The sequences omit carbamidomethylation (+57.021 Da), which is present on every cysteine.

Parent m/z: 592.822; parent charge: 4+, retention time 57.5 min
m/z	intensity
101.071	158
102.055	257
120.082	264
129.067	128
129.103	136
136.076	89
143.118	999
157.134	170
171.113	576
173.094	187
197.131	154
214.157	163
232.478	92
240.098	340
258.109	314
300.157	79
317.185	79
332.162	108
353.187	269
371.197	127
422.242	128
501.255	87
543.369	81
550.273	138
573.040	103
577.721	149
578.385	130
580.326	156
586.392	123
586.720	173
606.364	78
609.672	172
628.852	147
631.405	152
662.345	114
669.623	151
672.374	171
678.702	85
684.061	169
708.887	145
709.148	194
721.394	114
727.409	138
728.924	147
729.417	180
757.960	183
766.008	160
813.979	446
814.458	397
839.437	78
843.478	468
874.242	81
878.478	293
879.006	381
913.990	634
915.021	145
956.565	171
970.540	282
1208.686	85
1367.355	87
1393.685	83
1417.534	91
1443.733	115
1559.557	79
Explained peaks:
631.41 y5
843.48 y7
422.24 y7++
956.57 y8
628.85 y10++
672.37 y11++
878.48 y15++
913.99 y16++
609.67 y16+++
970.54 y17++
171.11 b2
300.16 b3
129.10 y1-H2O
143.12 a2
240.10 int. AEG-H2O
258.11 int. AEG
353.19 int. EQL-H2O
371.20 int. EQL
101.07 immonium Q
102.06 immonium E
136.08 immonium Y
Interpretation: AVEQLAEGLLSHYLPDLQRSK at M+1 - high, 90%
PTMs: none
Monoisotopic mass: 2366.2594 Da
Matched intensity: 48%
Cleavages seen: 10 of 20
Source protein: Biogenesis of lysosome-related organelles complex 1 subunit 6 (BLOC1S6, Q9UL45)
Position in protein: 48-68
Precursor neutral mass: 2367.259 Da (M+1 peak)

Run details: The sample was taken from Homo sapiens. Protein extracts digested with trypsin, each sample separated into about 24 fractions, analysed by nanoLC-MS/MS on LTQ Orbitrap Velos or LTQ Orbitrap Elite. Enzymatic digestion was performed using trypsin. Fragmentation: HCD.